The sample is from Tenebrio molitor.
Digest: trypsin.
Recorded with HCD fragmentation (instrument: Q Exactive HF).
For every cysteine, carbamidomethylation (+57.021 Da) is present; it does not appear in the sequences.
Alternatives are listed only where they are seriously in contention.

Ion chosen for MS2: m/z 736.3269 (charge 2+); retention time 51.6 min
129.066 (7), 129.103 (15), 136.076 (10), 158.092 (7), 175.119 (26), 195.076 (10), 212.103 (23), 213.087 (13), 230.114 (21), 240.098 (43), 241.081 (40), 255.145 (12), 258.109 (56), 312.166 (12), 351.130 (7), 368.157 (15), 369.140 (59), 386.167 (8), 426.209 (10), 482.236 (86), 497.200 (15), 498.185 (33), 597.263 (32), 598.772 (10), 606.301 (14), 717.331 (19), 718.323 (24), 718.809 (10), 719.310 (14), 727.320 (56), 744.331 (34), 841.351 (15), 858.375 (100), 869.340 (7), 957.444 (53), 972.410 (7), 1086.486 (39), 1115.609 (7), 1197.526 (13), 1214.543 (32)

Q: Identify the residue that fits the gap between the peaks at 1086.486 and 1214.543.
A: That is a gap of 128.057, so it matches glutamine (Q) (residue mass 128.059).

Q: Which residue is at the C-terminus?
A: R = arginine.

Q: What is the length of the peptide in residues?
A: Length: 12 residues.

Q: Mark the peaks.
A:
y1 +R 175.119
y4 +GSY 482.236
y5 +D 597.263
y6 +F 744.331
y7 +N 858.375
y8 +V 957.444
y9 +E 1086.486
y10 +Q 1214.543
b2 +QE 258.109
b3 +Q 386.167
y1-NH3 158.092
y7-NH3 841.351
y10-NH3 1197.526
y10-H2O²⁺ 598.772
b2-H2O 240.098
b2-NH3 241.081
b3-H2O 368.157
b3-NH3 369.140
b4-H2O 497.200
b4-NH3 498.185
b8-H2O 972.410
a2 230.114
precursor-H2O²⁺ 727.320
immonium Y 136.076

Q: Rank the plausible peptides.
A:
1) QEQEVNFDGSYR - 0.99